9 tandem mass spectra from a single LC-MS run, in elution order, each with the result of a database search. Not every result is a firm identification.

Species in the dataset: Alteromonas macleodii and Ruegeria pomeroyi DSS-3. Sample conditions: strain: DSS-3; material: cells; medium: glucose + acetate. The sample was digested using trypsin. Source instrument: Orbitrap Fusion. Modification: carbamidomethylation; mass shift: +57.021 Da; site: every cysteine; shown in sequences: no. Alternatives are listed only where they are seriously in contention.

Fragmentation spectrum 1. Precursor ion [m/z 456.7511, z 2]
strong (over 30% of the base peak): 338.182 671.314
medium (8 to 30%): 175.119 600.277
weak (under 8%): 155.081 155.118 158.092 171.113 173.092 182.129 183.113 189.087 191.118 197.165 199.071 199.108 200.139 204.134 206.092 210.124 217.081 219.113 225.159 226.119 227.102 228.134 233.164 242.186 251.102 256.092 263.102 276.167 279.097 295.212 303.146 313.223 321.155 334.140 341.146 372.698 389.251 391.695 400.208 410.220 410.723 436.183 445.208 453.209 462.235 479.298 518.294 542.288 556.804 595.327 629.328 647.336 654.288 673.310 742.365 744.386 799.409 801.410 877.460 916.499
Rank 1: LKAFDYR
Estimated probability: 0.99
Runners-up: none
Formula: C43H65N11O11
Error: +1.3 ppm
Share of listed intensity explained: 74%
Source protein: Small ribosomal subunit protein uS10 (rpsJ, Q5LLU5)
Interpreted peaks: 158.092 (y1-NH3), 175.119 (y1), 191.118 (int AF-CO), 200.139 (int KA), 219.113 (int AF), 225.159 (b2-NH3), 242.186 (b2), 251.102 (int DY-CO), 263.102 (int FD), 279.097 (int DY), 295.212 (b3-H2O), 313.223 (b3), 321.155 (y2-NH3), 334.140 (int AFD), 338.182 (y2), 391.695 (y6-NH3++), 400.208 (y6++), 436.183 (y3-NH3), 453.209 (y3), 462.235 (int KAFD), 600.277 (y4), 654.288 (y5-NH3), 671.314 (y5), 799.409 (y6)
Another precursor seems to contribute: LGPEEITR [z=2] - 171.113 (b2), 276.167 (y2), 389.251 (y3), 518.294 (y4), 647.336 (y5), 744.386 (y6), 801.410 (y7)

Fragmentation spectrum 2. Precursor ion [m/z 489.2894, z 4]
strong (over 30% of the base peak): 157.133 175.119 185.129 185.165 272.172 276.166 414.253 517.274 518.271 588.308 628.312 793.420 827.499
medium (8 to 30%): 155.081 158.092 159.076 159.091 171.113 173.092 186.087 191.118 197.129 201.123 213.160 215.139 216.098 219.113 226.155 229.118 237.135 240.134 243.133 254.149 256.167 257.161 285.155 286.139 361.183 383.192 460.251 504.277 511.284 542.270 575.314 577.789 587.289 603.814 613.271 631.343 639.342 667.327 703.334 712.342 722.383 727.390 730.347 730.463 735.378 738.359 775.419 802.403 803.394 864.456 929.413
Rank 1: IVGGAVPKEYIPGVEKGIK
Estimated probability: 0.60
Runners-up: anything else (prob. 0.40)
Interpreted peaks: 185.165 (a2), 213.160 (b2), 414.253 (y8++), 827.499 (y8)

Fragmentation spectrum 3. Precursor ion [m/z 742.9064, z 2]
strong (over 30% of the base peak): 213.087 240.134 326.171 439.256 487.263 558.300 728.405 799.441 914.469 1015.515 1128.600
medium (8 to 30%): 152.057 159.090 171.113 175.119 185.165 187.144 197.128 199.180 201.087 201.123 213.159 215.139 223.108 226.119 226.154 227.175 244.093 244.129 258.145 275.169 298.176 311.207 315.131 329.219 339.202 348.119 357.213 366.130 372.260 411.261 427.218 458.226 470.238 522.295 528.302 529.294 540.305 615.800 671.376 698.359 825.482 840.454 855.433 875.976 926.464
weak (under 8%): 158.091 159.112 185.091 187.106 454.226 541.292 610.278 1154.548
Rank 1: LGSVLTDAGLAPQSR
Estimated probability: 0.99
Runners-up: none
Formula: C63H109N19O22
Error: -0.8 ppm
Share of listed intensity explained: 53%
Source protein: 3-methylmercaptopropionyl-CoA ligase (dmdB, Q5LRT0)
Interpreted peaks: 158.091 (y1-NH3), 159.112 (int SV-CO), 171.113 (b2), 175.119 (y1), 185.165 (int VL-CO), 187.106 (int SV), 187.144 (int LT-CO), 197.128 (int LT-H2O), 213.159 (int VL), 215.139 (int LT), 226.119 (int PQ), 240.134 (b3-H2O), 244.093 (int DAG), 244.129 (int GSV), 258.145 (b3), 329.219 (a4), 339.202 (b4-H2O), 357.213 (b4), 470.238 (y4-NH3), 487.263 (y4), 558.300 (y5), 728.405 (y7), 799.441 (y8), 914.469 (y9), 1015.515 (y10), 1128.600 (y11)

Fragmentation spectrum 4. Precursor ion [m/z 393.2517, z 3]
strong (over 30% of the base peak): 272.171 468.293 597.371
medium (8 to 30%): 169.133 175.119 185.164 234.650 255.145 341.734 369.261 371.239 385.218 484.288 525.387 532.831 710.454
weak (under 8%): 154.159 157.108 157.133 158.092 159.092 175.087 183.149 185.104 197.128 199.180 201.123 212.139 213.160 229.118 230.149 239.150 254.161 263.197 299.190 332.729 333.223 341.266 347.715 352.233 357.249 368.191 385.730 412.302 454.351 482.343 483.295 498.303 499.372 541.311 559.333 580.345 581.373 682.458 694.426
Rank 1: LVRLDLPVPR
Estimated probability: 0.99
Runners-up: none
Formula: C54H96N16O13
Error: -0.9 ppm
Share of listed intensity explained: 88%
Source protein: Pyruvate, phosphate dikinase (ppdK, Q5LTQ4)
Interpreted peaks: 157.108 (y1-H2O), 158.092 (y1-NH3), 169.133 (int PV-CO), 175.119 (y1), 185.164 (a2), 197.128 (int PV), 201.123 (int LD-CO), 213.160 (b2), 229.118 (int LD), 234.650 (y4++), 254.161 (y2-H2O), 255.145 (y2-NH3), 272.171 (y2), 299.190 (b5++), 341.266 (a3), 352.233 (b3-NH3), 369.261 (b3), 371.239 (y3), 385.218 (int RLD), 454.351 (a4), 468.293 (y4), 482.343 (b4), 483.295 (y8++), 484.288 (int VRLD), 498.303 (int RLDL), 532.831 (y9++), 580.345 (b5-NH3), 581.373 (y5), 597.371 (b5), 682.458 (a6), 710.454 (b6)

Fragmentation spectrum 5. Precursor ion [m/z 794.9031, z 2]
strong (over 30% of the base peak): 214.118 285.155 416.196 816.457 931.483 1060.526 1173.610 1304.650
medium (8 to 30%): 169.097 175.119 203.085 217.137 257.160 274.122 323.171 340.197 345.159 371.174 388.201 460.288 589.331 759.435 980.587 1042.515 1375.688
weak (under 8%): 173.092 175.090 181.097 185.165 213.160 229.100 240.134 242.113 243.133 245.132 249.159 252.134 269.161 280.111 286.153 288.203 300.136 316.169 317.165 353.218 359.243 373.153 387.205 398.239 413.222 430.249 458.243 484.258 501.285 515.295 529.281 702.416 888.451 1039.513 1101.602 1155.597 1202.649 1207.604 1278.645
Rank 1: AAAAMIEDGGLETALR
Estimated probability: 0.99
Runners-up: none
Formula: C66H113N19O24S
Error: -0.6 ppm
Share of listed intensity explained: 79%
Source protein: Xylose isomerase (xylA, Q5LV46)
Interpreted peaks: 173.092 (int TA), 175.090 (int AM-CO), 175.119 (y1), 203.085 (int AM), 214.118 (b3), 217.137 (int MI-CO), 243.133 (int IE), 245.132 (int MI), 257.160 (a4), 274.122 (int AAM), 285.155 (b4), 288.203 (y2), 316.169 (int AMI), 345.159 (int AAAM), 359.243 (y3), 387.205 (int AAMI), 388.201 (a5), 416.196 (b5), 460.288 (y4), 501.285 (a6), 529.281 (b6), 589.331 (y5), 702.416 (y6), 759.435 (y7), 816.457 (y8), 931.483 (y9), 1042.515 (y10-H2O), 1060.526 (y10), 1155.597 (y11-H2O), 1173.610 (y11), 1304.650 (y12), 1375.688 (y13)

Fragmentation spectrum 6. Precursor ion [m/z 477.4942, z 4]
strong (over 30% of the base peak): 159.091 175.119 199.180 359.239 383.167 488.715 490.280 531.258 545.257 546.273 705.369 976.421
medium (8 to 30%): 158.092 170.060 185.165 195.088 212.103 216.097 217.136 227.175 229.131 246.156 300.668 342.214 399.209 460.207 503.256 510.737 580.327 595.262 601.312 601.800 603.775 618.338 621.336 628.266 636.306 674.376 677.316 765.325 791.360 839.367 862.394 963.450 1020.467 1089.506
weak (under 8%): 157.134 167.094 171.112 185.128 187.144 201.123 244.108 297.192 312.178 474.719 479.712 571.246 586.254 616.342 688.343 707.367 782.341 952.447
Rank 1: HGPDRSDPGGLLSQMLAR
Estimated probability: 0.99
Runners-up: none
Formula: C79H131N27O26S
Error: -0.1 ppm
Share of listed intensity explained: 60%
Source protein: Universal stress protein family protein (SPO3527, Q5LMN6)
Interpreted peaks: 157.134 (int LA-CO), 158.092 (y1-NH3), 167.094 (a2), 171.112 (int GL), 175.119 (y1), 185.128 (int LA), 195.088 (b2), 201.123 (int LS), 212.103 (int PGG), 216.097 (int SQ), 229.131 (y2-NH3), 246.156 (y2), 342.214 (y3-NH3), 359.239 (y3), 383.167 (b7++), 460.207 (b9++), 479.712 (b10-H2O++), 488.715 (b10++), 490.280 (y4), 545.257 (b11++), 571.246 (int PDRSD), 601.312 (y5-NH3), 601.800 (b12++), 618.338 (y5), 636.306 (b13-H2O++), 688.343 (y6-NH3), 705.369 (y6), 765.325 (b7), 976.421 (b10), 1089.506 (b11)
Another precursor seems to contribute: LLWGTANMFSHR [z=3] - 227.175 (b2), 312.178 (y2), 399.209 (y3), 677.316 (y5), 791.360 (y6), 862.394 (y7), 963.450 (y8), 1020.467 (y9)

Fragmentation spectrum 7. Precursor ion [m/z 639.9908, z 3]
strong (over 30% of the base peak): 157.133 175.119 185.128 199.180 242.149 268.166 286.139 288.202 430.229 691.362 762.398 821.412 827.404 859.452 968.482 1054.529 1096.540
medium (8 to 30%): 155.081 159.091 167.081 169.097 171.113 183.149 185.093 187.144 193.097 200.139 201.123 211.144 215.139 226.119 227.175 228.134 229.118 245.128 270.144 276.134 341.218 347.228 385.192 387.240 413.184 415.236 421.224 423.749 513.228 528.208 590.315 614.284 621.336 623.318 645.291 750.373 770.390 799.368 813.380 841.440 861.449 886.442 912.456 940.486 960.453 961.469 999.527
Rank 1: EMGIDVPGLFPATGADTVK
Estimated probability: 0.90
Runners-up: none
Formula: C85H136N20O28S
Error: -2.5 ppm
Share of listed intensity explained: 32%
Source protein: Branched-chain amino acid ABC transporter, periplasmic branched-chain amino acid binding protein (SPO1830, Q5LSD8)
Interpreted peaks: 268.166 (int PGL), 270.144 (int PAT), 286.139 (int GID), 347.228 (y3), 413.184 (b4-H2O), 415.236 (int PGLF), 421.224 (y9-H2O++), 430.229 (y9++), 513.228 (int PATGAD), 528.208 (b5-H2O), 590.315 (y6), 645.291 (b6), 691.362 (y7), 762.398 (y8), 799.368 (b8), 841.440 (y9-H2O), 859.452 (y9), 886.442 (y18-NH3++), 912.456 (b9)

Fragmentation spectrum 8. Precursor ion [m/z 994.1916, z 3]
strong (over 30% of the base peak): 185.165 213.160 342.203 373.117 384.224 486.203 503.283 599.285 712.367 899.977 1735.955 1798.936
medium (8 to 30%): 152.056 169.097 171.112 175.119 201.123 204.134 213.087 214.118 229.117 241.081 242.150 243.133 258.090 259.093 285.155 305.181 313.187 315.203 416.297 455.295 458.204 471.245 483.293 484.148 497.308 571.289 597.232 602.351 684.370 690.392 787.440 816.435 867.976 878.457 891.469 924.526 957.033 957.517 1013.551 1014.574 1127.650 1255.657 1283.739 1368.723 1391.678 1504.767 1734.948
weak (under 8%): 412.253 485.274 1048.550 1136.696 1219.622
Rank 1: VLEEPCDILIPAAM[+15.9949]EGVINLANADRIK
Estimated probability: 0.90
Runners-up: none
Formula: C129H218N34O42S2
Error: +4.0 ppm
Share of listed intensity explained: 55%
Source protein: Glutamate dehydrogenase (SPO1743, Q5LSM4)
Interpreted peaks: 185.165 (a2), 213.160 (b2), 342.203 (b3), 373.117 (int PCD), 384.224 (int GVIN), 412.253 (int INLA), 416.297 (y3), 471.245 (b4), 486.203 (int PCDI), 599.285 (int PCDIL), 712.367 (int PCDILI), 787.440 (y7), 867.976 (y17-CH4SO++), 891.469 (y17-NH3++), 899.977 (y17++), 1014.574 (y9), 1127.650 (y10), 1255.657 (y23++), 1283.739 (y12), 1504.767 (b14-CH4SO), 1734.948 (y17-CH4SO), 1735.955 (y17-CH4SO isotope), 1798.936 (y17)

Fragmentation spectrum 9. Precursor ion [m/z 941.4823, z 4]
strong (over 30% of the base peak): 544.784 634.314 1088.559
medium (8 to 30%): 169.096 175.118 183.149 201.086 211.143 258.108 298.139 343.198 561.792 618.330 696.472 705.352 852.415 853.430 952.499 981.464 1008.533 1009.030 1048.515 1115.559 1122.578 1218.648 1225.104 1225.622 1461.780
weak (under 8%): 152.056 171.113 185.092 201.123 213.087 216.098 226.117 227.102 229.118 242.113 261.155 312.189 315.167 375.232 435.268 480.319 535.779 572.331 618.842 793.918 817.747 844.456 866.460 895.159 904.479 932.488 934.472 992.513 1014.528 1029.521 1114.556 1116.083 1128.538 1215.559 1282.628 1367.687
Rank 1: LPTLGIAGDEDGSTPPDLVRETVDLIPGSQFHLFR
Estimated probability: 0.90
Runners-up: none
Formula: C168H264N44O54
Error: -7.0 ppm
Share of listed intensity explained: 31%
Source protein: 3-oxoadipate enol-lactone hydrolase (catD, Q5LKE7)
Interpreted peaks: 175.118 (y1), 183.149 (a2), 211.143 (b2), 242.113 (int PGS), 312.189 (b3), 435.268 (y3), 535.779 (y9-H2O++), 544.784 (y9++), 572.331 (y4), 1088.559 (y9), 1218.648 (y21++), 1225.104 (b24++)